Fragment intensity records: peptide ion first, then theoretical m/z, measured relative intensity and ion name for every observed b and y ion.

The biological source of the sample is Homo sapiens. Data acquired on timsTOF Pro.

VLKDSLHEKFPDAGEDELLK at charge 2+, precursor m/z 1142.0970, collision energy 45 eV
x=456.282 y=33 b4
x=502.324 y=84 y4
x=617.350 y=100 y5
x=793.457 y=29 b7
x=803.415 y=30 y7
x=874.452 y=55 y8
x=1050.594 y=15 b9
x=1086.531 y=14 y10
x=1490.737 y=38 y13

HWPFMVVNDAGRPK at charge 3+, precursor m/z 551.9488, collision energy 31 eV
x=244.166 y=5 y2
x=264.666 y=3 y5++
x=322.180 y=3 y6++
x=324.146 y=39 b2
x=350.157 y=3 b5++
x=379.201 y=7 y7++
x=399.691 y=2 b6++
x=400.267 y=4 y3
x=421.198 y=6 b3
x=428.735 y=5 y8++
x=449.226 y=2 b7++
x=457.288 y=18 y4
x=478.270 y=1 y9++
x=528.325 y=52 y5
x=543.790 y=3 y10++
x=563.761 y=3 b9++
x=568.267 y=50 b4
x=617.324 y=3 y11++
x=643.352 y=45 y6
x=665.850 y=7 y12++
x=699.307 y=59 b5
x=754.367 y=2 b13++
x=757.395 y=100 y7
x=758.890 y=3 y13++
x=798.376 y=37 b6
x=856.464 y=36 y8
x=897.444 y=8 b7
x=955.532 y=8 y9
x=1011.487 y=2 b8
x=1086.572 y=3 y10
x=1126.514 y=1 b9
x=1233.641 y=2 y11

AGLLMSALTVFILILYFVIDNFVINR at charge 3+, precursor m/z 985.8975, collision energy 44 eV
x=242.150 y=45 b3
x=289.162 y=54 y2
x=355.234 y=33 b4
x=402.246 y=64 y3
x=486.274 y=42 b5
x=501.314 y=46 y4
x=644.344 y=70 b7
x=648.383 y=66 y5
x=700.372 y=57 y11++
x=757.428 y=100 b8
x=762.426 y=28 y6
x=858.475 y=99 b9
x=877.453 y=51 y7
x=957.544 y=97 b10
x=990.537 y=55 y8
x=1089.605 y=67 y9
x=1217.696 y=45 b12
x=1236.674 y=13 y10
x=1357.771 y=41 y23++
x=1399.737 y=32 y11

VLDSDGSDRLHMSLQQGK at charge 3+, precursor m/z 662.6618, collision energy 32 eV
x=213.160 y=43 b2
x=460.251 y=17 y4
x=473.217 y=49 b9++
x=573.336 y=33 y5
x=599.330 y=19 y10++
x=660.367 y=17 y6
x=663.809 y=100 b12++
x=728.870 y=52 y13++
x=786.383 y=37 y14++
x=791.408 y=13 y7
x=829.899 y=77 y15++
x=887.413 y=13 y16++
x=943.955 y=56 y17++
x=1058.511 y=43 b10

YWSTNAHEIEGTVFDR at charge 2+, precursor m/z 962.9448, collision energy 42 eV
x=290.146 y=100 y2
x=350.150 y=80 b2
x=437.182 y=73 b3
x=437.214 y=54 y3
x=637.330 y=66 y5
x=652.273 y=52 b5
x=694.352 y=91 y6
x=723.310 y=79 b6
x=823.394 y=48 y7
x=860.369 y=89 b7
x=936.479 y=54 y8
x=989.411 y=38 b8
x=1065.521 y=18 y9
x=1202.580 y=68 y10
x=1273.617 y=18 y11

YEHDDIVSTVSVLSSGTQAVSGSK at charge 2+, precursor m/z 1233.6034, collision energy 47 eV
x=430.172 y=100 b3
x=545.199 y=54 b4
x=548.304 y=54 y6
x=660.226 y=27 b5
x=676.362 y=45 y7
x=773.310 y=13 b6
x=872.378 y=28 b7
x=1008.496 y=57 y11
x=1406.749 y=14 y15

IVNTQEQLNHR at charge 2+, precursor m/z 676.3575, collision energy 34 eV
x=312.178 y=59 y2
x=327.203 y=34 b3
x=426.221 y=21 y3
x=428.250 y=35 b4
x=539.305 y=100 y4
x=667.363 y=74 y5
x=685.352 y=18 b6
x=796.406 y=63 y6
x=813.410 y=18 b7
x=924.465 y=43 y7
x=926.494 y=69 b8
x=1025.512 y=64 y8
x=1040.537 y=43 b9
x=1139.555 y=65 y9
x=1238.624 y=32 y10

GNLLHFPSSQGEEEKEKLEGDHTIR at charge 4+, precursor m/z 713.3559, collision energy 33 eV
x=268.153 y=7 b5++
x=285.156 y=59 b3
x=288.203 y=8 y2
x=389.251 y=27 y3
x=398.240 y=19 b4
x=414.204 y=30 y7++
x=433.730 y=40 b8++
x=477.246 y=60 b9++
x=526.310 y=55 y4
x=534.793 y=69 y9++
x=535.299 y=90 b5
x=541.275 y=49 b10++
x=599.315 y=8 y10++
x=641.337 y=16 y5
x=682.367 y=100 b6
x=698.358 y=38 y6
x=698.828 y=35 b13++
x=792.405 y=51 y13++
x=827.397 y=33 b15++
x=827.401 y=66 y7
x=856.926 y=58 y14++
x=866.452 y=40 b8
x=885.437 y=81 y15++
x=940.485 y=37 y8
x=949.466 y=66 y16++
x=953.484 y=18 b9
x=992.982 y=37 y17++
x=1036.498 y=37 y18++
x=1068.580 y=7 y9
x=1077.029 y=9 b19++
x=1081.542 y=7 b10
x=1085.025 y=33 y19++
x=1105.540 y=28 b20++
x=1158.559 y=8 y20++
x=1197.622 y=28 y10

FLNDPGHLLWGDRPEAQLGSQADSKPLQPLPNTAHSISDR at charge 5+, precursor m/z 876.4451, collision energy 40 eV
x=261.160 y=74 b2
x=357.680 y=94 y6++
x=377.178 y=33 y3
x=490.230 y=47 b4
x=500.744 y=100 y9++
x=549.270 y=62 y10++
x=577.294 y=17 y5
x=587.282 y=15 b5
x=654.339 y=95 y12++
x=683.333 y=97 b12++
x=714.353 y=55 y6
x=718.368 y=15 y13++
x=785.390 y=18 y7
x=823.436 y=39 y15++
x=874.431 y=32 b15++
x=886.438 y=42 y8
x=887.484 y=73 y16++
x=894.447 y=15 b8
x=931.000 y=65 y17++
x=973.979 y=83 b17++
x=988.513 y=39 y18++
x=1007.531 y=15 b9
x=1030.521 y=45 b18++
x=1097.533 y=52 y10
x=1102.548 y=88 b20++
x=1166.577 y=79 b21++
x=1259.609 y=18 b23++
x=1307.670 y=39 y12

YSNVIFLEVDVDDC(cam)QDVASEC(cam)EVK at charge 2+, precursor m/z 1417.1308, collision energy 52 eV
x=246.181 y=21 y2
x=365.146 y=36 b3
x=375.224 y=24 y3
x=464.214 y=69 b4
x=535.254 y=23 y4
x=577.298 y=100 b5
x=664.297 y=58 y5
x=724.366 y=50 b6
x=751.329 y=98 y6
x=822.366 y=51 y7
x=837.451 y=57 b7
x=921.435 y=52 y8
x=966.493 y=69 b8
x=1036.462 y=17 y9
x=1065.562 y=19 b9
x=1164.520 y=27 y10
x=1180.589 y=11 b10
x=1279.657 y=11 b11
x=1324.551 y=23 y11
x=1394.684 y=11 b12
x=1439.578 y=14 y12
x=1509.711 y=16 b13
x=1554.605 y=28 y13
x=1653.673 y=9 y14
x=1669.741 y=14 b14

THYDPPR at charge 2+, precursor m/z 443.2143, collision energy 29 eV
x=239.114 y=14 b2
x=272.172 y=9 y2
x=369.224 y=100 y3
x=402.177 y=14 b3
x=484.251 y=9 y4
x=517.204 y=5 b4
x=647.315 y=17 y5
x=784.374 y=10 y6

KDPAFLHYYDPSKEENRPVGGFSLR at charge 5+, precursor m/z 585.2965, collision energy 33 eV
x=244.129 y=49 b2
x=288.203 y=57 y2
x=405.219 y=70 b7++
x=412.219 y=68 b4
x=416.737 y=74 y8++
x=551.809 y=46 y10++
x=559.287 y=27 b5
x=579.325 y=24 y5
x=616.331 y=86 y11++
x=636.346 y=41 y6
x=672.372 y=32 b6
x=680.852 y=100 y12++
x=735.415 y=33 y7
x=744.900 y=36 y13++
x=788.416 y=46 y14++
x=809.430 y=26 b7
x=832.468 y=35 y8
x=836.942 y=74 y15++
x=972.494 y=11 b8
x=1057.519 y=38 y18++

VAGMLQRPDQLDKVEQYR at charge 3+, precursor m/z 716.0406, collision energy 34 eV
x=228.134 y=75 b3
x=359.175 y=56 b4
x=411.727 y=52 y6++
x=427.239 y=26 b8++
x=466.241 y=31 y3
x=469.241 y=58 y7++
x=472.259 y=60 b5
x=548.782 y=100 b10++
x=589.812 y=22 y9++
x=595.283 y=50 y4
x=605.324 y=35 b11++
x=662.838 y=11 b12++
x=694.352 y=60 y5
x=695.852 y=56 y11++
x=773.902 y=9 y12++
x=822.447 y=22 y6
x=837.932 y=22 y13++
x=853.471 y=39 b8
x=894.474 y=45 y14++
x=937.474 y=35 y7
x=959.994 y=69 y15++
x=968.498 y=26 b9
x=988.505 y=88 y16++
x=1024.023 y=72 y17++
x=1050.558 y=11 y8
x=1096.557 y=36 b10
x=1178.616 y=38 y9